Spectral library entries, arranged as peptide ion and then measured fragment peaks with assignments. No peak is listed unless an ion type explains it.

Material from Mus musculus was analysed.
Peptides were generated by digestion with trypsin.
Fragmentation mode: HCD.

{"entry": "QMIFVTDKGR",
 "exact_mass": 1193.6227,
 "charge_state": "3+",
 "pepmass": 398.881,
 "moz": [84.0447, 84.0813, 86.0969, 104.0534, 120.0809, 175.1188, 232.1391, 242.0950, 288.6572, 338.1924, 355.1778, 360.2348, 392.8731, 411.7268, 475.2604, 502.2473, 576.3085, 675.3739],
 "height": [11, 21, 100, 14, 88, 38, 12, 12, 20, 16, 14, 31, 10, 23, 20, 18, 44, 15],
 "ann": ["imm. Q-NH3", "imm. K-NH3", "imm. L/I", "imm. M", "imm. F", "y1", "y2", "b2-H2O", "y5²⁺", "y6²⁺", "b3-H2O", "y3", "prec-H2O³⁺", "y7²⁺", "y4", "b4-H2O", "y5", "y6"]}
Reliability: 99%

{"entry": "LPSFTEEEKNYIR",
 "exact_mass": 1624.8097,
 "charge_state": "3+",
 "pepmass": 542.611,
 "moz": [120.0810, 136.0758, 157.0972, 167.0816, 175.1190, 183.1495, 185.0921, 207.1128, 211.1438, 217.0973, 235.1066, 288.2045, 314.1492, 332.1608, 347.2072, 402.7205, 451.2660, 467.2432, 504.9166, 540.7690, 562.2504, 565.3101, 591.2938, 655.8199, 664.8269, 693.4066, 699.3420, 708.3441, 747.8594, 756.8712, 951.4865, 1080.5309, 1181.5839],
 "height": [39, 25, 18, 6, 27, 18, 21, 30, 12, 7, 12, 8, 7, 6, 7, 9, 10, 6, 62, 8, 6, 37, 32, 7, 44, 21, 19, 100, 7, 46, 18, 16, 19],
 "ann": ["imm. F", "imm. Y", "PS-CO internal", "PS-H2O internal", "y1", "a2", "PS internal", "SF-CO internal", "b2", "SF-H2O internal", "SF internal", "y2", "PSF-H2O internal", "PSF internal", "y5²⁺", "y6-H2O²⁺", "y3", "y7-H2O²⁺", "y12³⁺", "y8²⁺", "PSFTE internal", "y4", "y9²⁺", "y10-H2O²⁺", "y10²⁺", "y5", "y11-H2O²⁺", "y11²⁺", "y12-H2O²⁺", "y12²⁺", "y7", "y8", "y9"]}
Reliability: 99%